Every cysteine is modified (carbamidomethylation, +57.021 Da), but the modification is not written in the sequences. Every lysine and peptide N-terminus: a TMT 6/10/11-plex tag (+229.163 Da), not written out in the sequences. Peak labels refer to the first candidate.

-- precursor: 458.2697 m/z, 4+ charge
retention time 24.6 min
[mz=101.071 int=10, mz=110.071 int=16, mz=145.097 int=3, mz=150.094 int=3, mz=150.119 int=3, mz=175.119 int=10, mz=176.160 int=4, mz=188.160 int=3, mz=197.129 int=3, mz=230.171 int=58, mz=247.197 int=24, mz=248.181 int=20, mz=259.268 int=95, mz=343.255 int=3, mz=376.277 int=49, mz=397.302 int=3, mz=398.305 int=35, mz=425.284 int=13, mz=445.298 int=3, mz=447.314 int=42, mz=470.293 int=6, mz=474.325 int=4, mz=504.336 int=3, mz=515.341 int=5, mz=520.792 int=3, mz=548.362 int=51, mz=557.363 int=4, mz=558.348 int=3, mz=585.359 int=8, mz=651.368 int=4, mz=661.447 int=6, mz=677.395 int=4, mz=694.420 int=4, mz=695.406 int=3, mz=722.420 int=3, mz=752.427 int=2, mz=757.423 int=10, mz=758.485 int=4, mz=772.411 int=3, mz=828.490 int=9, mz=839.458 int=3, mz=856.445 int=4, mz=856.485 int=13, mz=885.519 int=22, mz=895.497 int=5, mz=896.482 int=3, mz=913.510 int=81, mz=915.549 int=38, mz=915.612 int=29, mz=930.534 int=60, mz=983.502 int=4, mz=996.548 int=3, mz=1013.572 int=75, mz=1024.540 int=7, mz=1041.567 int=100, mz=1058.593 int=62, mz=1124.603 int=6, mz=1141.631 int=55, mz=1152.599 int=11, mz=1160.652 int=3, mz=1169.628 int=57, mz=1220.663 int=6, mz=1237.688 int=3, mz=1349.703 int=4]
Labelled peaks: y1 +K at 376.277; y2 +A at 447.314; y3 +T at 548.362; y4 +L at 661.447; b6 at 856.485; b7 +G at 913.510; b8 +Q at 1041.567; b9 +Q at 1169.628; b2-NH3 at 470.293; b4-H2O at 694.420; b4-NH3 at 695.406; b5-NH3 at 752.427; b6-NH3 at 839.458; b7-H2O at 895.497; b7-NH3 at 896.482; b8-NH3 at 1024.540; b9-NH3 at 1152.599; a6 at 828.490; a7 at 885.519; a8 at 1013.572; a9 at 1141.631; imm Q at 101.071; cleaved tag at 230.171
Assignment: TRPQGSGQQLTAK (confident, 99%)
PTMs: only the fixed ones; Formula: C72[13C]8H138N22[15N]2O24; Monoisotopic mass: 1829.0525 Da; Mass error: -1.5 ppm; Bond coverage: 7 of 12; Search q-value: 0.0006; From protein: Coproporphyrinogen III oxidase (cgoX, P32397); Residues: 210-222; Protein's organism: Bacillus subtilis; Order taken from the database: T1-S6

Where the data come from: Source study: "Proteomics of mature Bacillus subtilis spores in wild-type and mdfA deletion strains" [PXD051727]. Sampled organism(s): Bacillus subtilis PY79. The proteins were cleaved with trypsin. Spectra from Orbitrap Fusion.